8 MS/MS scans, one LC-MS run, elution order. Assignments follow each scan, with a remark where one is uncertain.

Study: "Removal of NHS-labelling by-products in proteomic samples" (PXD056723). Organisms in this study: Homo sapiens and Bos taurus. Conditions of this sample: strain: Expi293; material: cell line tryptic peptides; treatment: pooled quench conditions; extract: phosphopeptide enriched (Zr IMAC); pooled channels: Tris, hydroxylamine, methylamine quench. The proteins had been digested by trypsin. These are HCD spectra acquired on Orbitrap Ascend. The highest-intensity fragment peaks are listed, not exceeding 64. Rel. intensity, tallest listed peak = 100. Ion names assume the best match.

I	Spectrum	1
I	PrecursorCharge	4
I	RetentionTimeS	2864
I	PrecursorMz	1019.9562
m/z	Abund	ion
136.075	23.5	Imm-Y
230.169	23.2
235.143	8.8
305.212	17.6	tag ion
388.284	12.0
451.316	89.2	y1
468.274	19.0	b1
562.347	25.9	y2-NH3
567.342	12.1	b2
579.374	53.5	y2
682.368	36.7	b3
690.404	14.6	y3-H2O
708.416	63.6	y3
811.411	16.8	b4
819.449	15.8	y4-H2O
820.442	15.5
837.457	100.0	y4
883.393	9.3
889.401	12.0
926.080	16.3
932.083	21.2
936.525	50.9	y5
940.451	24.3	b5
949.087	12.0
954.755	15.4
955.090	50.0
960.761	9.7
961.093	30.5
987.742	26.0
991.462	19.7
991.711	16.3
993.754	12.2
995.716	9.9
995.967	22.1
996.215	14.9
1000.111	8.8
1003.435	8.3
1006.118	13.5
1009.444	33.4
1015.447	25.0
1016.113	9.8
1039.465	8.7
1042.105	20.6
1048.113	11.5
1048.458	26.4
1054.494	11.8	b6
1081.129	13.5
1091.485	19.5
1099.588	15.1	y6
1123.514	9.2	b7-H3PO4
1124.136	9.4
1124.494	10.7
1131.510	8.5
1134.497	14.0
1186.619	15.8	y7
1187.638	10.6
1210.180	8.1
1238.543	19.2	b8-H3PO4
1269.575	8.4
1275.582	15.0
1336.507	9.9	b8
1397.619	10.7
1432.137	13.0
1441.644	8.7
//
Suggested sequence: (tmtpro)-YVDEENS(ph)DGETSNHRLQETSSQSYVEEQK(tmtpro)
Certainty: low, 40%
Close rivals: (tmtpro)-YVDEENSDGETS(ph)NHRLQETSSQSYVEEQK(tmtpro) (very low, 15%); (tmtpro)-YVDEENSDGETSNHRLQETS(ph)SQSYVEEQK(tmtpro) (very low, 15%); (tmtpro)-YVDEENSDGETSNHRLQETSS(ph)QSYVEEQK(tmtpro) (very low, 10%)
Too few site-determining ions to place the modification firmly.
Organism: Homo sapiens

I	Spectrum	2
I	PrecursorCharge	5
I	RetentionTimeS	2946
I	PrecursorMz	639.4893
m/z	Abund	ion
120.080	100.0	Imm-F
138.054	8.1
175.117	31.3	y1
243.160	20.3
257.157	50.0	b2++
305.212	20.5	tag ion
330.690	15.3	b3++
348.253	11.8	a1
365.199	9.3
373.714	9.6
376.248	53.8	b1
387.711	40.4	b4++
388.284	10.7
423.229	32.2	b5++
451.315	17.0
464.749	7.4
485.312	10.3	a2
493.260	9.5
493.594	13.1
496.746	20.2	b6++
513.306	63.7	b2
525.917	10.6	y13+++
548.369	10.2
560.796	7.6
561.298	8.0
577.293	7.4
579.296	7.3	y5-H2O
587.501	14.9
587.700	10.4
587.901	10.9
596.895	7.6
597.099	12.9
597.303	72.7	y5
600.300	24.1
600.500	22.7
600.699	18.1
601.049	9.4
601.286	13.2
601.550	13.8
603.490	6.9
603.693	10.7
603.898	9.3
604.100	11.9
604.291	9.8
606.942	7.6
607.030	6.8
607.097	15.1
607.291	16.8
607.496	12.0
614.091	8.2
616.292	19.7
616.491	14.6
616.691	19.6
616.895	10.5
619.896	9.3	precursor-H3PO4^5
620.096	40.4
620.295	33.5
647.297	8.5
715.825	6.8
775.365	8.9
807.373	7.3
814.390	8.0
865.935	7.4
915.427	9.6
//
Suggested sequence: (tmtpro)-AHFNAM(ox)FQPSS(ph)PTRRPGFS(ph)PTSHR
Certainty: low, 55%
Close rivals: (tmtpro)-AHFNAM(ox)FQPS(ph)SPTRRPGFS(ph)PTSHR (very low, 15%); (tmtpro)-AHFNAM(ox)FQPSSPT(ph)RRPGFS(ph)PTSHR (very low, 10%); (tmtpro)-AHFNAM(ox)FQPS(ph)S(ph)PTRRPGFSPTSHR (very low, 5%)
Too few site-determining ions to place the modification firmly.
Organism: Homo sapiens

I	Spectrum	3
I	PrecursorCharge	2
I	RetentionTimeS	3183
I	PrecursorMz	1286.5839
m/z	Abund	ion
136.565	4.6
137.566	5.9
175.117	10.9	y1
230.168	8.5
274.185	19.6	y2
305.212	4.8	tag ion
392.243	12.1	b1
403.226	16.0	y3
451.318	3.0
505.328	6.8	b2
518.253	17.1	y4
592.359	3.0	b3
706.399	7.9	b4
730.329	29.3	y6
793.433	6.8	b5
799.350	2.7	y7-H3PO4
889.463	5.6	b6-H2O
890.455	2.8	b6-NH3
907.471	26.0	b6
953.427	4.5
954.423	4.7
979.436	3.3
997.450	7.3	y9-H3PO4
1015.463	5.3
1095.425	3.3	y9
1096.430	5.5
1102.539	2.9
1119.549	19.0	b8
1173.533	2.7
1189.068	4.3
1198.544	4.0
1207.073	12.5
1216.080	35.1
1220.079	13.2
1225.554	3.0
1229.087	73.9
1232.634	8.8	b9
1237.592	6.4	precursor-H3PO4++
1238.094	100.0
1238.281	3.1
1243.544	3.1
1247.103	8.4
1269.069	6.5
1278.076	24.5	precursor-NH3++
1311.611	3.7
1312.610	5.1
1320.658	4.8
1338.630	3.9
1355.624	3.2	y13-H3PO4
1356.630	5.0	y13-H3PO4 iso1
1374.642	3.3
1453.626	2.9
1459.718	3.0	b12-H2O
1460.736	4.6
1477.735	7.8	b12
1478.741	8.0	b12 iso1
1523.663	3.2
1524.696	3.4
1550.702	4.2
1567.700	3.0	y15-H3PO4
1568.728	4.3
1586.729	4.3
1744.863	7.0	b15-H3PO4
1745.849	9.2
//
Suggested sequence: (tmtpro)-SLSNSNPDISGTPTS(ph)PDDEVR
Certainty: fairly high, 95%
Close rivals: none close
Mass error: -5.0 ppm

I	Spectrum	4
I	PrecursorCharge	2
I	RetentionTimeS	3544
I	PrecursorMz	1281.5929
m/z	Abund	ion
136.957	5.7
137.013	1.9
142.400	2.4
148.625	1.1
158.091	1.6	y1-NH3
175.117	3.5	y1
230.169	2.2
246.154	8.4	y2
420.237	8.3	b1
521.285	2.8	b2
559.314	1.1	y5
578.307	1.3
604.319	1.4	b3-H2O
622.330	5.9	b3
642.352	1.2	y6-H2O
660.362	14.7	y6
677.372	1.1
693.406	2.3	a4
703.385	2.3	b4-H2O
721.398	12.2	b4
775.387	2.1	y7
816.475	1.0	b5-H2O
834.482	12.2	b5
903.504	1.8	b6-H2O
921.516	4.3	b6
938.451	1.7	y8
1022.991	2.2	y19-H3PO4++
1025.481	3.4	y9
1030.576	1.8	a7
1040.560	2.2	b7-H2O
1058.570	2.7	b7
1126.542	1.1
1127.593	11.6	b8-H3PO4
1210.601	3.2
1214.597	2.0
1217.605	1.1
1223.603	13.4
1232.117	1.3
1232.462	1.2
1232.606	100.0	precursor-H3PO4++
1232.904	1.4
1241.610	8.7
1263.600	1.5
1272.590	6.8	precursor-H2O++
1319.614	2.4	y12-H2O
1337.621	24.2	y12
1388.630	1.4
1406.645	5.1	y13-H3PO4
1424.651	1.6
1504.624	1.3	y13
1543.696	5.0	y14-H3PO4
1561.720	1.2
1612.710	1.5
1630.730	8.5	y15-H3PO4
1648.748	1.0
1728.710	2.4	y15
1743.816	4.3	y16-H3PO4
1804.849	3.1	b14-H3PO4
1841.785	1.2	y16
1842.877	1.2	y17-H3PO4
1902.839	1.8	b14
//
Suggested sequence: (tmtpro)-DTTVISHS(ph)PNTSYDTALEAR
Certainty: high, 99%
Close rivals: none close
Mass error: -10.1 ppm

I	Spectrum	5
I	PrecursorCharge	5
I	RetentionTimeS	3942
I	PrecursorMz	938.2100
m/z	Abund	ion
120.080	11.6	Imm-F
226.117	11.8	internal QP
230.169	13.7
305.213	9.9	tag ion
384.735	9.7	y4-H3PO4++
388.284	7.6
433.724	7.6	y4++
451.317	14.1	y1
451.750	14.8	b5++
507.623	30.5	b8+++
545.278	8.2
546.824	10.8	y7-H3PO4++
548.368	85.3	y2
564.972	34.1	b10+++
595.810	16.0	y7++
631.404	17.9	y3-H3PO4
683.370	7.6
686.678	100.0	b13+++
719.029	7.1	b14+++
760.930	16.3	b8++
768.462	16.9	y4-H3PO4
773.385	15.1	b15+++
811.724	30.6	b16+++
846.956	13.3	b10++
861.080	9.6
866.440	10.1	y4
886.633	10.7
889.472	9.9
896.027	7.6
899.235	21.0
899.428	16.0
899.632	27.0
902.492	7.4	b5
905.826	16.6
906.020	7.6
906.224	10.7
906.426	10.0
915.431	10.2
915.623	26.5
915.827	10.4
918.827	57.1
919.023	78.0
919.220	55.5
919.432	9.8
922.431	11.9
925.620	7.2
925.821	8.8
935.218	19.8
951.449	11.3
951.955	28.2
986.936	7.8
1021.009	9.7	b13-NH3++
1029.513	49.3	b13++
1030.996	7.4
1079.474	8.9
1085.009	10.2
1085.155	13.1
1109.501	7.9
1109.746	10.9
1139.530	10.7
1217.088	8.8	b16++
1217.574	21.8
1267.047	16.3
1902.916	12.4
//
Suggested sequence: (tmtpro)-TRQPDAK(tmtpro)DGDSYDPYDFS(ph)DTEEEM(ox)PQVHT(ph)PK(tmtpro)
Certainty: low, 60%
Close rivals: (tmtpro)-TRQPDAK(tmtpro)DGDSYDPYDFSDT(ph)EEEM(ox)PQVHT(ph)PK(tmtpro) (very low, 30%)
Too few site-determining ions to place the modification firmly.
Organism: Homo sapiens

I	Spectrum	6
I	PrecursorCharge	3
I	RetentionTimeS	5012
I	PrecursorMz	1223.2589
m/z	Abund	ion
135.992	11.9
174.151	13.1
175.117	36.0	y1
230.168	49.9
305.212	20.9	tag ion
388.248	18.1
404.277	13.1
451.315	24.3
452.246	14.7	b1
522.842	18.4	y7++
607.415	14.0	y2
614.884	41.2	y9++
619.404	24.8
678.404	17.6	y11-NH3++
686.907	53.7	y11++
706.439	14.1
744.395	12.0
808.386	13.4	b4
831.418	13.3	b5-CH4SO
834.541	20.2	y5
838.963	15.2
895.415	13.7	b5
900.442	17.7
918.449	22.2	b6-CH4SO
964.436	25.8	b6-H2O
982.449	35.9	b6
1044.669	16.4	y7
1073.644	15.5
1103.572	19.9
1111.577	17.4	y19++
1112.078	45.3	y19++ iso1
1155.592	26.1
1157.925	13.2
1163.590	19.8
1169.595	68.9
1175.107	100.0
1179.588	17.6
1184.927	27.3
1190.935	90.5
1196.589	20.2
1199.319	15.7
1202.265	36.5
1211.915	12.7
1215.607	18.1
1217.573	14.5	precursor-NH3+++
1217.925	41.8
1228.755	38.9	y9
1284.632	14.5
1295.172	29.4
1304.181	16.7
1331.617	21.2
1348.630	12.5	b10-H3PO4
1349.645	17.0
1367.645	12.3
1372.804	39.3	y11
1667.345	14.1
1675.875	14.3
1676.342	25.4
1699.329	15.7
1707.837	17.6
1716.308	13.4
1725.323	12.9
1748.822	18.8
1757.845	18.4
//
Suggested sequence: (tmtpro)-M(ox)QNNSSPSIS(ph)PNTSFTSDGSPSPLGGIK(tmtpro)R
Certainty: low, 60%
Close rivals: (tmtpro)-M(ox)QNNSSPS(ph)ISPNTSFTSDGSPSPLGGIK(tmtpro)R (very low, 25%)
Too few site-determining ions to place the modification firmly.
Organism: Homo sapiens

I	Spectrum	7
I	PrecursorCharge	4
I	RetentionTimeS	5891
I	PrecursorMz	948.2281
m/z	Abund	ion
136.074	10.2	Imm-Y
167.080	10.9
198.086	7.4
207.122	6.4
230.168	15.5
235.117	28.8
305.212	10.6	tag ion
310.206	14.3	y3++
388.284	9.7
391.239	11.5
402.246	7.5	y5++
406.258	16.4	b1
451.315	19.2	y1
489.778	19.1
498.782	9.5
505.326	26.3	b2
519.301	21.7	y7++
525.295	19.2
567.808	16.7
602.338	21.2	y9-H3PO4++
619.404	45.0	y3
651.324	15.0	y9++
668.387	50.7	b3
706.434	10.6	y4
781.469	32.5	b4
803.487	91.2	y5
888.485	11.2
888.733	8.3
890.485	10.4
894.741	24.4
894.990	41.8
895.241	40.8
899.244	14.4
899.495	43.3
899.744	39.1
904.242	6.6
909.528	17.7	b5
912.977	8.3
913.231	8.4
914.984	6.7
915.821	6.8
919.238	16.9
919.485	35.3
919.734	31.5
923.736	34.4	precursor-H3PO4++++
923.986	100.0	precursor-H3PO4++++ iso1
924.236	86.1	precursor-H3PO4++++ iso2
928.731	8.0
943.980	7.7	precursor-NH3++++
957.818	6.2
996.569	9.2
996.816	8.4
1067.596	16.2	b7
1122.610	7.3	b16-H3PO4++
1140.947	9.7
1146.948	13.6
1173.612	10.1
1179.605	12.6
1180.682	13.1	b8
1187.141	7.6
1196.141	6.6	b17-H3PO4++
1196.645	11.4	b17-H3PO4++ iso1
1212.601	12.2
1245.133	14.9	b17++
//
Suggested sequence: (tmtpro)-TVYLQSALSS(ph)STSAEK(tmtpro)FPS(ph)PHPSPAK(tmtpro)
Certainty: very low, 25%
Close rivals: (tmtpro)-TVYLQSALSSS(ph)TSAEK(tmtpro)FPS(ph)PHPSPAK(tmtpro) (very low, 25%); (tmtpro)-TVYLQSALSSSTS(ph)AEK(tmtpro)FPS(ph)PHPSPAK(tmtpro) (very low, 20%); (tmtpro)-TVYLQSALS(ph)SSTSAEK(tmtpro)FPS(ph)PHPSPAK(tmtpro) (very low, 15%)
Too few site-determining ions to place the modification firmly.
Organism: Homo sapiens

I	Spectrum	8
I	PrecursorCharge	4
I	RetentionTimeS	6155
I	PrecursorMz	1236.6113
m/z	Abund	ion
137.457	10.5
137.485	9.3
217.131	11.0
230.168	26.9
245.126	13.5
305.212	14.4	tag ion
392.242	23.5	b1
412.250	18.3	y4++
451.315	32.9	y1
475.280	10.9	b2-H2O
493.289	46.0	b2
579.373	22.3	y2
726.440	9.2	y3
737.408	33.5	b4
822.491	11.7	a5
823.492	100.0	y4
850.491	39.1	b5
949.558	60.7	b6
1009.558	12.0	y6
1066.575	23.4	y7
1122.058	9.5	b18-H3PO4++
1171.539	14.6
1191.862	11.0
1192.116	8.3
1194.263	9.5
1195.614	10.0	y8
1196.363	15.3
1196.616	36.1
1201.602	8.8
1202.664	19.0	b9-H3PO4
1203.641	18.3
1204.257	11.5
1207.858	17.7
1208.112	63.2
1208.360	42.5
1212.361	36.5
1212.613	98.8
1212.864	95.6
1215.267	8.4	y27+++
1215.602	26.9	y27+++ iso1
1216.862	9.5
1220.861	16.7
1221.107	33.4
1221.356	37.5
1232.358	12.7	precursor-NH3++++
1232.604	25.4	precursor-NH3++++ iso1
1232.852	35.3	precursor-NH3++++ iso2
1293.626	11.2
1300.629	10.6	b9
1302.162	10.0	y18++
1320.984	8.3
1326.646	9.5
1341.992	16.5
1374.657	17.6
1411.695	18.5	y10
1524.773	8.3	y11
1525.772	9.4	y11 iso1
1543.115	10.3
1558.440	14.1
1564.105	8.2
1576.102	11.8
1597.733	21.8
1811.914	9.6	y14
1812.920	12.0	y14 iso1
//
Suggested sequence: (tmtpro)-STPFIVPSS(ph)PTEQEGRQDK(tmtpro)PM(ox)DTSVLSEEGGEPFQK(tmtpro)
Certainty: low, 55%
Close rivals: (tmtpro)-STPFIVPS(ph)SPTEQEGRQDK(tmtpro)PM(ox)DTSVLSEEGGEPFQK(tmtpro) (very low, 30%)
Too few site-determining ions to place the modification firmly.
Organism: Homo sapiens